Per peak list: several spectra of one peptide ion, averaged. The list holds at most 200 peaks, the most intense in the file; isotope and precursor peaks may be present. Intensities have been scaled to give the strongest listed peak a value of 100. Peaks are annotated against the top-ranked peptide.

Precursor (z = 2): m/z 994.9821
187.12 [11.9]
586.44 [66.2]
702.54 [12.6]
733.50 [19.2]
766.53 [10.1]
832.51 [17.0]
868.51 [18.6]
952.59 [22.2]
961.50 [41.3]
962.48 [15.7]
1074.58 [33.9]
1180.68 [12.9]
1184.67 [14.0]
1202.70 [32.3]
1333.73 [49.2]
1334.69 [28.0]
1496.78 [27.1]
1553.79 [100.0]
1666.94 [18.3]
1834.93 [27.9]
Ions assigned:
y5	586.44
y7 +MD	832.51
y8 +E	961.50
y9 +I	1074.58
y10 +Q	1202.70
y11 +M	1333.73
y12 +Y	1496.78
y13 +G	1553.79
y14 +I	1666.94
y16 +PA	1834.93
y10-H2O	1184.67
y8+i	962.48
y11+i	1334.69
Possible identities:
* GPPAIGYMQIEMDNPVTR 0.99
Molecular formula: C86H137N23O27S2; Calculated mass: 1987.9496 Da; Backbone bonds with an ion: 10 of 17; Stretches of unproven order: G1-P2, P3-A4, M12-D13, N14-R18

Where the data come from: In terms of species, the sample is from Zea mays. Which fragmentation method? HCD. Fragment masses are of low resolution, good to about 0.5 m/z.